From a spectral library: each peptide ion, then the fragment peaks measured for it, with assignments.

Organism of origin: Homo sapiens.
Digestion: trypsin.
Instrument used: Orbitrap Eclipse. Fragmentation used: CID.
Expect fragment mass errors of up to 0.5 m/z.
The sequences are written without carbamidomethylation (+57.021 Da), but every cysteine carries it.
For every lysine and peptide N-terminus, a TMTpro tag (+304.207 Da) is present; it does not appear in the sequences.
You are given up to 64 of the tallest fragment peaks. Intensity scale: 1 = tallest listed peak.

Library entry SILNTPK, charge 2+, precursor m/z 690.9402
659.00: 1.000
658.25: 0.752
548.37: 0.531 (y2)
1225.71: 0.338
833.52: 0.332 (b5)
1226.73: 0.281
681.80: 0.261 (parent-H2O^2+)
682.45: 0.240
1220.76: 0.236
1223.73: 0.229
1224.74: 0.218
732.41: 0.194 (b4)
618.45: 0.193 (b3)
876.58: 0.175 (y5)
763.49: 0.174 (y4)
1219.78: 0.158
1221.72: 0.157
673.44: 0.146
649.42: 0.145 (y3)
1222.74: 0.140
505.36: 0.137 (b2)
451.38: 0.134 (y1)
668.90: 0.130
662.42: 0.106
392.26: 0.099 (b1)
672.61: 0.098
669.64: 0.095
1151.73: 0.088
989.61: 0.086 (y6)
676.42: 0.075
958.31: 0.071
789.53: 0.071
874.13: 0.070
663.43: 0.069
782.54: 0.068
678.72: 0.064
549.40: 0.062 (y2 isotope)
660.24: 0.060
619.53: 0.059 (b3 isotope)
834.47: 0.058 (b5 isotope)
1227.72: 0.052
1076.65: 0.052
487.32: 0.049 (b2-H2O)
579.36: 0.047
957.22: 0.047
674.56: 0.046
664.43: 0.046
404.29: 0.046
636.68: 0.046
823.05: 0.045
869.30: 0.044
815.51: 0.043 (b5-H2O)
1208.71: 0.040
824.26: 0.038
877.58: 0.037 (y5 isotope)
626.43: 0.037
562.33: 0.036
621.45: 0.035
930.60: 0.035 (b6)
477.30: 0.033 (a2)
647.46: 0.033
604.93: 0.033
388.30: 0.033
622.56: 0.033
ID confidence: secure, 99%